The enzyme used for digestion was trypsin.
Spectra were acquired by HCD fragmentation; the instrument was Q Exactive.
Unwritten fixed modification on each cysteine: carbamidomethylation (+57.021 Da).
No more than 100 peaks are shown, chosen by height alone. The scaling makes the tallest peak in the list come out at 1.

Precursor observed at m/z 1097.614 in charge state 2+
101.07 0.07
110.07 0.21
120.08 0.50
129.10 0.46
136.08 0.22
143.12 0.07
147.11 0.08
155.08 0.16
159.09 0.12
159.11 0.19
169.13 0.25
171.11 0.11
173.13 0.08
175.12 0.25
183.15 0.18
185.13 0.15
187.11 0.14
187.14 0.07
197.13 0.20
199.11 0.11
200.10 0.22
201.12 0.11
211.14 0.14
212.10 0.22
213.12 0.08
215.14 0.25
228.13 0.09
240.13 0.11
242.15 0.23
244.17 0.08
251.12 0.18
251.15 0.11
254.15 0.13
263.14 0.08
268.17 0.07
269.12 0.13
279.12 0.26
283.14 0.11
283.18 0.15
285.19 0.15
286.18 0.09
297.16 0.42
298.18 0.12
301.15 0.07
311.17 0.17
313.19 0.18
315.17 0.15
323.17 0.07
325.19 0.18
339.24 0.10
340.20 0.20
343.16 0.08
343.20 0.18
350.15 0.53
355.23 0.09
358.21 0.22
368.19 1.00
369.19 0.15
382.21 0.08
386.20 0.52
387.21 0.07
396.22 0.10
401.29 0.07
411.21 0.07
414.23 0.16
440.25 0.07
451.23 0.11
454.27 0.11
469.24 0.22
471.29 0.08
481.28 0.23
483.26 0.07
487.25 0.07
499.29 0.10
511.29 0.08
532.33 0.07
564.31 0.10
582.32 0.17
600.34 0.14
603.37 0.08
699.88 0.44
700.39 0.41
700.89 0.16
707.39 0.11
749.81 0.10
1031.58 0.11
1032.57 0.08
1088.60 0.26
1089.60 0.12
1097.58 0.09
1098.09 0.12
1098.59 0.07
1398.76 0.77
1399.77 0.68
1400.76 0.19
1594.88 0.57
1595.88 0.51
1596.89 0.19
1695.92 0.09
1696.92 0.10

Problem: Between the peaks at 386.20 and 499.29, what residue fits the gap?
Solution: Gap: 113.09 | Match: leucine or isoleucine (L/I) | Residue mass: 113.08

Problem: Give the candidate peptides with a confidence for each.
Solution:
#1 SVAGAITPVPGGVGPMTVAMLLR | 0.90

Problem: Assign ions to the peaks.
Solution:
ion	m/z
b5-H2O	368.19
y14	1398.76
y14+i	1399.77
y16	1594.88
b5	386.20
y16+i	1595.88
y14²⁺	699.88
b4-H2O	297.16
y14²⁺+i	700.39
y10	1088.60
y1	175.12
int. GAI	242.15
b6-H2O	481.28
int. PGG	212.10
int. AGA	200.10
a5	358.21
a2	159.11
y14+2i	1400.76
y16+2i	1596.89
int. GAIT	343.20
int. AGAI	313.19
b7-H2O	582.32
int. VPGG	311.17
y14²⁺+2i	700.89
b5-H2O+i	369.19
b4	315.17
b7	600.34
b2	187.11
int. VPG	254.15
y10+i	1089.60
int. TPV	298.18
b3-H2O	240.13
y9	1031.58
y17+i	1696.92
b6	499.29
y17	1695.92
int. AIT	286.18
int. VAG	228.13
a6	471.29
y5	603.37
b5+i	387.21
int. AIT-H2O	268.17
y4	532.33
y3	401.29

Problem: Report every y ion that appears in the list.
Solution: y1, y3, y4, y5, y9, y10, y14, y16 and y17.

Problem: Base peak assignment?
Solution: m/z 368.19 is b5-H2O: the first 5 residues (SVAGA), charge 1+ after loss of water.

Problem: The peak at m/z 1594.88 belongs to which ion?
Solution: m/z 1594.88 corresponds to y16, i.e. the last 16 residues (PVPGGVGPMTVAMLLR), charge 1+.

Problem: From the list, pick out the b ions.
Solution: b2, b4, b5, b6 and b7.